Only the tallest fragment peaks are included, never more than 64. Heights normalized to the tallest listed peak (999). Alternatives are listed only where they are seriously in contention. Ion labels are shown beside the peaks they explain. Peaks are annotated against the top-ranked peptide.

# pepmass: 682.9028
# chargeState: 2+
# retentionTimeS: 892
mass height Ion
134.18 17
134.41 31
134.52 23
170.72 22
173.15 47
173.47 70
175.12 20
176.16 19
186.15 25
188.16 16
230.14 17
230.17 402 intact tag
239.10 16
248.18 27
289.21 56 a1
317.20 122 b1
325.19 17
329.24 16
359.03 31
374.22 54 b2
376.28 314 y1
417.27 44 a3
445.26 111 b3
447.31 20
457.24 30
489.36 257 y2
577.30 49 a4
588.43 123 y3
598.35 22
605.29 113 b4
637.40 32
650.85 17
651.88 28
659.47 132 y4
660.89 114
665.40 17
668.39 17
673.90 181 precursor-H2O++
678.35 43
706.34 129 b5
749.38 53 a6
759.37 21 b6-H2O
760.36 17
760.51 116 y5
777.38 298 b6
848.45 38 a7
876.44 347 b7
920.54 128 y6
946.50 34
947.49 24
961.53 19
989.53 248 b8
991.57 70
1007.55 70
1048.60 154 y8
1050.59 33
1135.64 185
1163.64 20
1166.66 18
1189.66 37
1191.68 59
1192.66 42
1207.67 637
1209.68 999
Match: [TMT6plex]-SGAC[Carbamidomethyl]TAVLK[TMT6plex] [secure]
Modifications: a TMT 6/10/11-plex tag on the N-terminus, carbamidomethylation on C4 and a TMT 6/10/11-plex tag on K9 | Molecular formula: C53[13C]8H107N13[15N]2O17S | Monoisotopic mass: 1363.7899 Da | Protein match: Uncharacterized protein (CHLRE_08g382620v5, A0A2K3DI66) | Residues: 196-204 | Order not fixed by the main ion series: none

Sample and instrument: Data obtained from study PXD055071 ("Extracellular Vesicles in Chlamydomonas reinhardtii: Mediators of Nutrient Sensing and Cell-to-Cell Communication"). The analysed material came from Chlamydomonas reinhardtii. The study examines extracellular vesicles released by the green microalga Chlamydomonas reinhardtii at different growth stages and under nitrogen depletion. EV proteomes were compared across logarithmic growth, nitrogen depletion and plateau (stationary) stage cultures, each in triplicate. Sample details: material: extracellular vesicles from culture medium. Digest: trypsin. How were the spectra acquired? On Orbitrap Fusion, using HCD.